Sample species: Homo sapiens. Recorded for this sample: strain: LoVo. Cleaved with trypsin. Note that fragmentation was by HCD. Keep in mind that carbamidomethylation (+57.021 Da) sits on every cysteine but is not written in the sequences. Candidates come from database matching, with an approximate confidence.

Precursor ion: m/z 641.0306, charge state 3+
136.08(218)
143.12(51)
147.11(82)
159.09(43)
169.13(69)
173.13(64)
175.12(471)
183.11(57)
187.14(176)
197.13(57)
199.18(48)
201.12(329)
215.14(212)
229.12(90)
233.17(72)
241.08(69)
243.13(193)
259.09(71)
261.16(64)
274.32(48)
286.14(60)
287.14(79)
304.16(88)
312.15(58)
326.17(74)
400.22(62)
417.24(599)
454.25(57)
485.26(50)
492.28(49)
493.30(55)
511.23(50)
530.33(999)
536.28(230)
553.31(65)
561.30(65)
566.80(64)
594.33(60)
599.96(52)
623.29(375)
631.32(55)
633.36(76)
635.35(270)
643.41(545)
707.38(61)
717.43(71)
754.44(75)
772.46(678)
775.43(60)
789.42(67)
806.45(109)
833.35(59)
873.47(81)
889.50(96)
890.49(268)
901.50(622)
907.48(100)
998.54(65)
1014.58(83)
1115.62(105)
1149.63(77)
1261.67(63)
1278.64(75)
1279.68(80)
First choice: VGEIHVK(+43.01)TLEEILLER (prob. 80%) / (+43.01)-VGEIHVKTLEEILLER (prob. 20%)
Observed mass: 1920.070 Da
Peaks accounted for under the best match: 175.12 = y1 | 187.14 = int TL-CO | 197.13 = int TL-H2O | 215.14 = int TL | 241.08 = int EE-H2O | 243.13 = int EI | 259.09 = int EE | 286.14 = b3 | 287.14 = y2-NH3 | 304.16 = y2 | 400.22 = y3-NH3 | 417.24 = y3 | 454.25 = b8++ | 485.26 = int LEEI | 530.33 = y4 | 536.28 = b5 | 566.80 = b10-NH3++ | 631.32 = b11-NH3++ | 635.35 = b6 | 643.41 = y5 | 754.44 = y6-H2O | 772.46 = y6 | 789.42 = b7-NH3 | 806.45 = b7 | 889.50 = b8-H2O | 901.50 = y7 | 1014.58 = y8 | 1115.62 = y9 | 1149.63 = b10